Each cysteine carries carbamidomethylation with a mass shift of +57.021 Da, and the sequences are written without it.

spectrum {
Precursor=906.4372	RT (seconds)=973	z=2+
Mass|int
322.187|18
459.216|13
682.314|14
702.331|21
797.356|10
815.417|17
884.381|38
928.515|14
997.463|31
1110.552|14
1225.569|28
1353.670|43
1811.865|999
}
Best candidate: TDLEKDIISDTSGDFR
Match probability: 0.99
Calculated mass: 1810.8585 Da; Precursor error: +0.8 ppm; Share of listed intensity explained: 100%; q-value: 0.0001; Observed mass: 1810.860 Da; Order taken from the database: T1-E4, T11-D14, F15-R16
Labelled peaks:
322.187 y_2
459.216 b_4
682.314 y_6
702.331 b_6
797.356 y_7
815.417 b_7
884.381 y_8
928.515 b_8
997.463 y_9
1110.552 y_10
1225.569 y_11
1353.670 y_12
1811.865 precursor

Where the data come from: Origin (species): Homo sapiens. Conditions of this sample: strain: HUVEC; method: timsTOF Pro DDA-PASEF positive mode, C18 nanoLC. Digest: trypsin.